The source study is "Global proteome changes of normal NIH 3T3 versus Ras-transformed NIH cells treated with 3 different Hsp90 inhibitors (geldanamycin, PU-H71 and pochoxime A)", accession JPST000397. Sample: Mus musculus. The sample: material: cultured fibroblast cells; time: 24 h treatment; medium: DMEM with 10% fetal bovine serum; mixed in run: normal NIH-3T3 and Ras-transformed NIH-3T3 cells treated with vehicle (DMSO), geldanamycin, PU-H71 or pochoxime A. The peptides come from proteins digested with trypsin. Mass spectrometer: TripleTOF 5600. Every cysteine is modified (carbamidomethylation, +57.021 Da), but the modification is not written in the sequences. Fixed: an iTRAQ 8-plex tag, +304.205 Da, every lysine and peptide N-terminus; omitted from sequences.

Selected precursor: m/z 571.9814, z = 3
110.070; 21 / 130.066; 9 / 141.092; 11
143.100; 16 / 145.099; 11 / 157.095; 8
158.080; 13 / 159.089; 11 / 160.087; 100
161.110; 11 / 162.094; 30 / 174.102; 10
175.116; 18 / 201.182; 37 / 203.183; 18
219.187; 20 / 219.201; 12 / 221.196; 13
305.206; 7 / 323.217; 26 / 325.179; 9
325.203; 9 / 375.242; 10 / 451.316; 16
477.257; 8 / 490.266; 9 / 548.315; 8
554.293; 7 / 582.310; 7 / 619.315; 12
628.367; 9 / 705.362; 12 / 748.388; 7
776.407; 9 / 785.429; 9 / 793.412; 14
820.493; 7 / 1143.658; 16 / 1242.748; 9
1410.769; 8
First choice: GDKWEDLSR
Assignment confidence: 90%
PTMs: only the fixed ones
Formula: C61[13C]14H120N20[15N]2O23
Calculated mass: 1712.9307 Da
Share of listed intensity explained: 13%
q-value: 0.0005
Source protein: Translation initiation factor eIF2B subunit gamma (Eif2b3, B1AUN2)
Position in protein: 287-295
Taxon: Mus musculus
Precursor neutral mass: 1712.922 Da
Order not fixed by the main ion series: G1-D2, K3-W4, L7-S8
Fragment assignments:
110.070; 21 (?) / 130.066; 9 (?) / 141.092; 11 (?)
143.100; 16 (?) / 145.099; 11 (?) / 157.095; 8 (?)
158.080; 13 (?) / 159.089; 11 (immonium W) / 160.087; 100 (?)
161.110; 11 (?) / 162.094; 30 (?) / 174.102; 10 (?)
175.116; 18 (y1) / 201.182; 37 (?) / 203.183; 18 (?)
219.187; 20 (?) / 219.201; 12 (?) / 221.196; 13 (?)
305.206; 7 (?) / 323.217; 26 (?) / 325.179; 9 (?)
325.203; 9 (?) / 375.242; 10 (y3) / 451.316; 16 (?)
477.257; 8 (b2) / 490.266; 9 (y4) / 548.315; 8 (b4 2+)
554.293; 7 (?) / 582.310; 7 (?) / 619.315; 12 (y5)
628.367; 9 (?) / 705.362; 12 (?) / 748.388; 7 (?)
776.407; 9 (?) / 785.429; 9 (?) / 793.412; 14 (?)
820.493; 7 (?) / 1143.658; 16 (?) / 1242.748; 9 (?)
1410.769; 8 (?)